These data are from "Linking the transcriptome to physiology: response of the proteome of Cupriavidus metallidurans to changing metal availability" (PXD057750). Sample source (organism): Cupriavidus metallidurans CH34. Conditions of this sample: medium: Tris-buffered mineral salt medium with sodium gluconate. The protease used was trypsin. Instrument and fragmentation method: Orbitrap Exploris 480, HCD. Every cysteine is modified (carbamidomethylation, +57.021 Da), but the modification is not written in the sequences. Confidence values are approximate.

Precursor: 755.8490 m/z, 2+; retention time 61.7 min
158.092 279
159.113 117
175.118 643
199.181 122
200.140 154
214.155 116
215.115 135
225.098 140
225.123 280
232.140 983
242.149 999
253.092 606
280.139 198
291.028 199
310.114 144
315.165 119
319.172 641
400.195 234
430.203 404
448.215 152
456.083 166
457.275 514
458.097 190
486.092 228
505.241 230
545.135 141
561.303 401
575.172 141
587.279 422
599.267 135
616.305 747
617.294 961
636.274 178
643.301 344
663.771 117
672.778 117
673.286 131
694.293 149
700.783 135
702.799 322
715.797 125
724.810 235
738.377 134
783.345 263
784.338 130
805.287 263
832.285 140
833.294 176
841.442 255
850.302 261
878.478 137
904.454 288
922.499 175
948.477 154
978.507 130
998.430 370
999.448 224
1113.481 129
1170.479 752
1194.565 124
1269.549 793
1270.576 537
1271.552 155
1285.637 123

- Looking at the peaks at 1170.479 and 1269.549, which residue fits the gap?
  Delta = 99.070; match: valine (V) (residue mass 99.068).

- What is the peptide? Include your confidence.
  IQVGDSQFMASDGR, probability 99%

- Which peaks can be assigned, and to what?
  b2 at 242.15, y2 at 232.14, y12 at 1269.55, y11 at 1170.48, y1 at 175.12, y9 at 998.43, b2-NH3 at 225.12, y1-NH3 at 158.09, y7 at 783.35, y5 at 505.24, y6 at 636.27, y2-NH3 at 215.12, a2 at 214.16

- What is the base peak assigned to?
  Peak at m/z 242.149, assigned b2: the first 2 residues (IQ), charge 1+.